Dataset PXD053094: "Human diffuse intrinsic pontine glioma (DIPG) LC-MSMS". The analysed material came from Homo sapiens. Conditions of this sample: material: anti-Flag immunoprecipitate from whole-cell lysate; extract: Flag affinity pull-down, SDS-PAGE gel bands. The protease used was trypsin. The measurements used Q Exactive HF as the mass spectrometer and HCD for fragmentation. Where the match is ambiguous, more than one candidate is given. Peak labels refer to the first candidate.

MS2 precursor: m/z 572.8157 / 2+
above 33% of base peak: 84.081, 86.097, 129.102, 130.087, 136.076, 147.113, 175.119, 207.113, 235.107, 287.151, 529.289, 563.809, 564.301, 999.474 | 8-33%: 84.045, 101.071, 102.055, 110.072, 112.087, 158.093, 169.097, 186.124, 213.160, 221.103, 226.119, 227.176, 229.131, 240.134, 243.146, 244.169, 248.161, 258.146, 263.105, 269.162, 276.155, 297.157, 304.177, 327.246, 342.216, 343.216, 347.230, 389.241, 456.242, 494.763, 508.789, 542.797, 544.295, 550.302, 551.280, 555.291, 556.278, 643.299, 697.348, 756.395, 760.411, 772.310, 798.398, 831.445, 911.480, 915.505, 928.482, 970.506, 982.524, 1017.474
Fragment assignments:
y1 +K 147.11
y2 +E 276.16
y3 +L 389.24
y6 +EEI 760.41
y7 +A 831.45
y8(2+) +K(cam) 508.79
y9(2+) +A 544.30
b6 643.30
b7 +I 756.40
y1-18 129.10
y1-17 130.09
y2-18 258.15
b3-17 297.16
a2 101.07
p-18(2+) 563.81
p-17(2+) 564.30
imm E-18 84.05
imm K-17 84.08
imm L/I 86.10
imm E 102.06
Match: GAK(cam)AEEILEK (85%)
Bonds covered: 8 of 9 | Source protein: Large ribosomal subunit protein uL5 (RPL11, P62913) | Precursor neutral mass: 1143.617 Da | Residues whose order the peaks leave open: none